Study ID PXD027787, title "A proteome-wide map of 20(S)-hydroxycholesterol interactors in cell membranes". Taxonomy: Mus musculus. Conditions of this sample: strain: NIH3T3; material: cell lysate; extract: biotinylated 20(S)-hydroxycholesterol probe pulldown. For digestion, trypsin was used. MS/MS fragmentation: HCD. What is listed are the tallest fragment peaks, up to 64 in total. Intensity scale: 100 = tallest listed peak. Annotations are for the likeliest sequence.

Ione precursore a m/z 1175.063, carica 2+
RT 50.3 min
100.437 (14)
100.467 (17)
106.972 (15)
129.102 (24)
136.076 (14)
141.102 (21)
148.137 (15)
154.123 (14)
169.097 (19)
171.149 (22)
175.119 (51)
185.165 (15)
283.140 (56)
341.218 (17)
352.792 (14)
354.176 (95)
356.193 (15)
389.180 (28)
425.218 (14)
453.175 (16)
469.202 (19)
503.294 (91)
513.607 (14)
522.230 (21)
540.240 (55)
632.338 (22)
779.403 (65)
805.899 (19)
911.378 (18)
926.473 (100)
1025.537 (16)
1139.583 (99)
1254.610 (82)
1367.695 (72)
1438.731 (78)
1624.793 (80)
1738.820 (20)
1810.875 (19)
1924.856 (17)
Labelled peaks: 175.119 = y(1); 503.294 = y(4); 632.338 = y(5); 779.403 = y(6); 926.473 = y(7); 1025.537 = y(8); 1139.583 = y(9); 1254.610 = y(10); 1367.695 = y(11); 1438.731 = y(12); 1624.793 = y(14); 169.097 = b(2); 354.176 = b(4); 425.218 = b(5); 540.240 = b(6); 911.378 = b(10); 522.230 = b(6)-H2O; 141.102 = a(2); 283.140 = internal PGQ; 469.202 = internal PGQAD
Matches:
* APGQADANGEALDNVFFESLQR (high)
Formula: C101H153N29O36 | Calculated monoisotopic mass: 2348.1033 Da | Taxon: Mus musculus | Neutral mass: 2348.111 Da